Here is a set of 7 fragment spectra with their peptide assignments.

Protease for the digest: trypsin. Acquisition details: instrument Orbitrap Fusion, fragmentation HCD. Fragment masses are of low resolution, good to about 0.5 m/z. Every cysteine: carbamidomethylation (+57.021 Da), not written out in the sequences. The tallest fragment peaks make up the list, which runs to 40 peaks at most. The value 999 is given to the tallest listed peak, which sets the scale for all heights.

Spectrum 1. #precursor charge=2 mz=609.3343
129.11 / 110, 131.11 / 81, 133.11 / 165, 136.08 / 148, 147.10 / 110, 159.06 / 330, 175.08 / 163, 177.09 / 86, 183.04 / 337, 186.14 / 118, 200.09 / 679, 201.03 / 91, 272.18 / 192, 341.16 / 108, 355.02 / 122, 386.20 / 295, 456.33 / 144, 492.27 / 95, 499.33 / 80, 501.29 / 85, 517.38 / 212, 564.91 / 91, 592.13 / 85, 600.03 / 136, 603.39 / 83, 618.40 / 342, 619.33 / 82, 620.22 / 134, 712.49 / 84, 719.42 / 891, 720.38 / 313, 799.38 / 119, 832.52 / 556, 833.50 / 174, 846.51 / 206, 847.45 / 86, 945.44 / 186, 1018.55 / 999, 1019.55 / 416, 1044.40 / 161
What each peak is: 1018.55 (y9) | 719.42 (y7) | 200.09 (b2) | 832.52 (y8) | 1019.55 (y9 isotope) | 618.40 (y6) | 183.04 (b2-NH3) | 159.06 (W immonium) | 720.38 (y7 isotope) | 386.20 (b3) | 517.38 (y5) | 833.50 (y8 isotope) | 175.08 (y1) | 619.33 (y6 isotope)
Candidate: AQWLTTGATLR [0.99]

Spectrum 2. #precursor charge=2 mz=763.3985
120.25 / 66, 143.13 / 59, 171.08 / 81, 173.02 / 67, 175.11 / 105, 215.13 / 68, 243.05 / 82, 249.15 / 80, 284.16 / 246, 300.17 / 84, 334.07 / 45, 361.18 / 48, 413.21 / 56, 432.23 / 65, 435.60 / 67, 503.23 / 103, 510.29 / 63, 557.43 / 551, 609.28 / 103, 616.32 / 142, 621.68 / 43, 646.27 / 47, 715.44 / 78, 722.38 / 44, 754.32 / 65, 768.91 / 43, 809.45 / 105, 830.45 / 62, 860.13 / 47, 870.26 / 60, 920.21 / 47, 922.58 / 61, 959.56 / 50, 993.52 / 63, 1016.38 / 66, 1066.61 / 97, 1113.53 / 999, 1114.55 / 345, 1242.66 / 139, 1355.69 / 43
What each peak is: 1113.53 (y11) | 557.43 (y11++) | 1114.55 (y11 isotope) | 284.16 (b3) | 616.32 (y6) | 1242.66 (y12) | 175.11 (y1) | 503.23 (y5) | 1066.61 (a11) | 171.08 (b2) | 715.44 (y7) | 1016.38 (y10) | 754.32 (precursor-H2O++) | 432.23 (y4) | 510.29 (b5) | 830.45 (y8) | 143.13 (a2) | 413.21 (b4) | 959.56 (y9) | 361.18 (y3) | 1355.69 (y13)
Candidate: GLIEPGEDVLAAADR [0.99]

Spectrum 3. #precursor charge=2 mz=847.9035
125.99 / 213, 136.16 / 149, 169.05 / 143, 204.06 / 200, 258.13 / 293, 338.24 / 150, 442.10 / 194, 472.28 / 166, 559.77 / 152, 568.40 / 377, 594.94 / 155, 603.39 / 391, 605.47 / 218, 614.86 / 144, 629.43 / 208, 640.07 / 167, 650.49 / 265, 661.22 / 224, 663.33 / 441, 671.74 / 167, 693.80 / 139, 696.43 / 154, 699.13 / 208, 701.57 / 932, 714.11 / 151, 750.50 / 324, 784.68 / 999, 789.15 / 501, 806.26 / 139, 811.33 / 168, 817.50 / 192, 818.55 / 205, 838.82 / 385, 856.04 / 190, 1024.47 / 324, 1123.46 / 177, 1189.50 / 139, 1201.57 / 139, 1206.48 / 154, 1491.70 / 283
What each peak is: 838.82 (precursor-H2O++) | 1024.47 (y9) | 442.10 (b4-NH3) | 1123.46 (y10) | 811.33 (y7) | 696.43 (y6) | 338.24 (y2) | 136.16 (Y immonium)
Candidate: QNTDIVNVDSGVDYR [0.90]

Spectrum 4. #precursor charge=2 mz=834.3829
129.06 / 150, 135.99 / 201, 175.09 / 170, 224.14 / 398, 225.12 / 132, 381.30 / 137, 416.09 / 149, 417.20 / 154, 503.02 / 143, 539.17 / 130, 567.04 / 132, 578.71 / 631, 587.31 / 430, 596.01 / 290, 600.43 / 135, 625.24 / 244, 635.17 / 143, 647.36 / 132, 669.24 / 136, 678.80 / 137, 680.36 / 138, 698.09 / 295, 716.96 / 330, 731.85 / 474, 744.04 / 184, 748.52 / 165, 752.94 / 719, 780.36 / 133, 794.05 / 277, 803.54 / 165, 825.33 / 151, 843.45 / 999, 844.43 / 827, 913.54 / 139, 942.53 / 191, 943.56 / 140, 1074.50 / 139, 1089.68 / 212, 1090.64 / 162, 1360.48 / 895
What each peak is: 843.45 (y7) | 1089.68 (y9) | 135.99 (Y immonium) | 942.53 (y8) | 175.09 (y1) | 1090.64 (y9 isotope) | 417.20 (y3) | 416.09 (b4) | 943.56 (y8 isotope) | 647.36 (y5)
Candidate: DDQGYM(+15.99)VPVETIER [0.99]

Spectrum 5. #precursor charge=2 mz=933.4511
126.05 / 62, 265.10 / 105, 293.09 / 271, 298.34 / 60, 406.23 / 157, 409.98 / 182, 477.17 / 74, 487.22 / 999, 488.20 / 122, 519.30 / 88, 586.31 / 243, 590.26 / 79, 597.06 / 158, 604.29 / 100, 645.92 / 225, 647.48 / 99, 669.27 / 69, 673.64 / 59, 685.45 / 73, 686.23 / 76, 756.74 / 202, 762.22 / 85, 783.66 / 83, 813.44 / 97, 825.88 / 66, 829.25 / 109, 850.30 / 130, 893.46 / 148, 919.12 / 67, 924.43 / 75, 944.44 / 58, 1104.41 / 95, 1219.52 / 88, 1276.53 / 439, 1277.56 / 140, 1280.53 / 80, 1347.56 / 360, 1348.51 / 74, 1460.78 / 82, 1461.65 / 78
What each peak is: 487.22 (y4) | 1276.53 (y11) | 1347.56 (y12) | 293.09 (b2) | 586.31 (y5) | 406.23 (b3) | 1277.56 (y11 isotope) | 488.20 (y4 isotope) | 265.10 (a2) | 647.48 (b6) | 813.44 (y7) | 1104.41 (y9) | 519.30 (b4) | 1219.52 (y10) | 762.22 (b7) | 1460.78 (y13) | 1280.53 (b11) | 590.26 (b5) | 1461.65 (y13 isotope) | 924.43 (precursor-H2O++) | 1348.51 (y12 isotope) | 685.45 (y6) | 944.44 (y8)
Candidate: EYILAGDCMQVVPSQR [0.99]

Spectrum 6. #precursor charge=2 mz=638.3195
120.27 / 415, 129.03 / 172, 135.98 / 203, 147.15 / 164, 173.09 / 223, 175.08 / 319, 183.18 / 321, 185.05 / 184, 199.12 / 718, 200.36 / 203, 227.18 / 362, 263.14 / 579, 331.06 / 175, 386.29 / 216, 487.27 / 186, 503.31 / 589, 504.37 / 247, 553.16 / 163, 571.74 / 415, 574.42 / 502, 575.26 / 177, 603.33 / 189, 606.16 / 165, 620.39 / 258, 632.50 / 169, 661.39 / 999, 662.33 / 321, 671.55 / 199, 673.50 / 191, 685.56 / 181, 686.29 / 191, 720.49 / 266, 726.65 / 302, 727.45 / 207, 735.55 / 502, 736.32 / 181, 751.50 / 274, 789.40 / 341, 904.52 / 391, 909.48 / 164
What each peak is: 661.39 (y6) | 503.31 (y4) | 574.42 (y5) | 120.27 (F immonium) | 904.52 (y8) | 789.40 (y7) | 662.33 (y6 isotope) | 175.08 (y1) | 504.37 (y4 isotope) | 386.29 (y7-H2O++) | 487.27 (b4) | 575.26 (y5 isotope)
Candidate: (-17.03)-QIFDQSATNLR [0.99]

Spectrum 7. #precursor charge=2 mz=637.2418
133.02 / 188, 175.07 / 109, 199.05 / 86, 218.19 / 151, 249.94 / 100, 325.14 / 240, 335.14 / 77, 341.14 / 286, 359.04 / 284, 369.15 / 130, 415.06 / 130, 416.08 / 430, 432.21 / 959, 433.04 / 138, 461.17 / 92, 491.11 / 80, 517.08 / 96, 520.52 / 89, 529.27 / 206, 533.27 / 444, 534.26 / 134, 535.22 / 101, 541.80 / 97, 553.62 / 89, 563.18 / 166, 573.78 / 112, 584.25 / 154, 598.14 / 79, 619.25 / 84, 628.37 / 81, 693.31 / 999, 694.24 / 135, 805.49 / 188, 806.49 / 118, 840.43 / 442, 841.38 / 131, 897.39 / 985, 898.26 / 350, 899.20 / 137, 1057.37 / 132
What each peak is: 693.31 (y5) | 897.39 (y7) | 432.21 (y3) | 533.27 (y4) | 840.43 (y6) | 416.08 (b4-H2O) | 898.26 (y7 isotope) | 359.04 (b3-H2O) | 529.27 (y8++) | 563.18 (b5-H2O) | 433.04 (y3 isotope) | 694.24 (y5 isotope) | 534.26 (y4 isotope) | 1057.37 (y8) | 841.38 (y6 isotope) | 175.07 (y1) | 199.05 (b2-H2O) | 628.37 (precursor-H2O++) | 335.14 (y2)
Candidate: ESCGFCTPCR [0.99]